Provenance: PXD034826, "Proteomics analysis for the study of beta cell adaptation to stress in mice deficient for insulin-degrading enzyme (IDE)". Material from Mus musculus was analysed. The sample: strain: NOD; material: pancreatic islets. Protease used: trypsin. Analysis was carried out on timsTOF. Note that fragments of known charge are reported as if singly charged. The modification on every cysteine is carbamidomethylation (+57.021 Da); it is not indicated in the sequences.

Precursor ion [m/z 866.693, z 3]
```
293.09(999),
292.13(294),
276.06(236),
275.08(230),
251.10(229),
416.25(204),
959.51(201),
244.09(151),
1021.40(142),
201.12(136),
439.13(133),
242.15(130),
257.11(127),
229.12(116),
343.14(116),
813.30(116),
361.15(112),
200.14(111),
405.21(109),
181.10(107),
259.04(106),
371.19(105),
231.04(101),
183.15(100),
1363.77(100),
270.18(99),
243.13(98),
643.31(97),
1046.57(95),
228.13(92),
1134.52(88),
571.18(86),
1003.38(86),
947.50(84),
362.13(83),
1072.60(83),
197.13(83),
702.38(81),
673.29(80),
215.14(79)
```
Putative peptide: GIVDQCCTSICSLYQLEN[Deamidated]YCN (0.85)
Elemental formula: C106H164N28O40S4
Theoretical neutral mass: 2597.0542 Da
Intensity explained: 45%
Cleavages seen: 6 of 20
Residues whose order the peaks leave open: G1-V3, D4-C6, C7-S9, I10-Q15, L16-E17, N18-Y19, C20-N21
Peak assignments:
```
293.09(999) y2+,
292.13(294) ?,
276.06(236) y2-NH3+,
275.08(230) y2-H2O+,
251.10(229) ?,
416.25(204) ?,
959.51(201) ?,
244.09(151) ?,
1021.40(142) b9+,
201.12(136) ?,
439.13(133) y3-NH3+,
242.15(130) ?,
257.11(127) ?,
229.12(116) ?,
343.14(116) int SIC-H2O,
813.30(116) y6+,
361.15(112) int SIC,
200.14(111) ?,
405.21(109) int LYQ,
181.10(107) ?,
259.04(106) ?,
371.19(105) int QLE,
231.04(101) ?,
183.15(100) ?,
1363.77(100) ?,
270.18(99) b3+,
243.13(98) ?,
643.31(97) ?,
1046.57(95) ?,
228.13(92) ?,
1134.52(88) ?,
571.18(86) y4+,
1003.38(86) b9-H2O+,
947.50(84) ?,
362.13(83) ?,
1072.60(83) ?,
197.13(83) ?,
702.38(81) ?,
673.29(80) b6+,
215.14(79) ?
```